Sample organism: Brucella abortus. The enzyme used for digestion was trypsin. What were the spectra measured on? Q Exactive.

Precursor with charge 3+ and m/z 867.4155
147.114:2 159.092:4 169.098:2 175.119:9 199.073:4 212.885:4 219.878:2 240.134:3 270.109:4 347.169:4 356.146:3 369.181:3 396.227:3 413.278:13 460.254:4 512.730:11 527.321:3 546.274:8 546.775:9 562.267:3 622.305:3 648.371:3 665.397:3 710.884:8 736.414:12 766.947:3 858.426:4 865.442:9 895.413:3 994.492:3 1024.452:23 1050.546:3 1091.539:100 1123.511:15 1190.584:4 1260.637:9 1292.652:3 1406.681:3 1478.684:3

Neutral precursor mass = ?
Computed: 2599.225 Da. Method: (m/z − 1.00728) × 3.

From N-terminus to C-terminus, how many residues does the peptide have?
23 residues long.

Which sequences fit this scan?
WIHNASADEVADTVPEEYLLGDR (confidence 99%)

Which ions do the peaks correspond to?
* 159.092 = imm. W
* 175.119 = y1
* 347.169 = y3
* 356.146 = int PEE
* 460.254 = y4
* 512.730 = b9^2+
* 546.274 = y9^2+
* 546.775 = y9^2+ isotope
* 562.267 = b10^2+
* 622.305 = b5
* 865.442 = y7
* 895.413 = b8
* 994.492 = y8
* 1024.452 = b9
* 1091.539 = y9
* 1123.511 = b10
* 1406.681 = y12

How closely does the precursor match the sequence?
Error in ppm: +2.2 (calculated m/z 867.4136).

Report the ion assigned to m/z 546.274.
The peak at m/z 546.274 is the ion y9^2+, which here means the last 9 residues (PEEYLLGDR), charge 2+.

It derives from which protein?
Hypothetical ABC transporter, periplasmic binding protein (BruAb2_0896, Q577A1), residues 264 to 286.

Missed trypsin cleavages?
No, none.